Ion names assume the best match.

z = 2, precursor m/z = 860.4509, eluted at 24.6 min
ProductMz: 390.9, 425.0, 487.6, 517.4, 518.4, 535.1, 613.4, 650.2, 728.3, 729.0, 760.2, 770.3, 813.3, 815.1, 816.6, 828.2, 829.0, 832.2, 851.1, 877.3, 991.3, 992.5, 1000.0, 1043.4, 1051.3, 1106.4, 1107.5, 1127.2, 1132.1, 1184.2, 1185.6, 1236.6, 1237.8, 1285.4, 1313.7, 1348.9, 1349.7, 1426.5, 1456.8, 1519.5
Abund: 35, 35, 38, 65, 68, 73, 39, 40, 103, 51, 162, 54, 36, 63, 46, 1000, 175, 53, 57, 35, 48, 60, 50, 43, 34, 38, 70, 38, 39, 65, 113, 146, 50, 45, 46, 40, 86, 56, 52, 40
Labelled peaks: 650.2 is y5, 877.3 is y7, 992.5 is y8, 1107.5 is y9, 1236.6 is y10, 1349.7 is y11, 760.2 is y13^2+, 613.4 is b6, 728.3 is b7, 1185.6 is b11, 1313.7 is b12
Leading candidate: TVGIIEDN(+0.98)KVDQIM(+15.99)K, 0.98
Modifications: deamidation on N8 and oxidation on M14
Theoretical neutral mass: 1718.8761 Da
Explained intensity: 27%
Bonds covered: 9 of 14
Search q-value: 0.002
Residues the ladder does not order: T1-V2, G3-I4, K9-V10, I13-K15

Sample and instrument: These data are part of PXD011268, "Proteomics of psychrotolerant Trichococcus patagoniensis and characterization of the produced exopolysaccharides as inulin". Derived from Trichococcus patagoniensis. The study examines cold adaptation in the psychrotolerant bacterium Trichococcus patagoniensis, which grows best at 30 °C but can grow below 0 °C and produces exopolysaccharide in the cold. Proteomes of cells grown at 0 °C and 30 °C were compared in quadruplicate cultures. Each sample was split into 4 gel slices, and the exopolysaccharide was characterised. Sample conditions: strain: DSM 18806T; material: cells; treatment: growth at 30 °C; extract: French press lysate, in-gel tryptic digest; fraction: gel slice a. Proteins were proteolysed with trypsin. Fragment spectra were generated by CID and measured on LTQ Orbitrap. The fragment scans are low resolution (about ±0.5 m/z).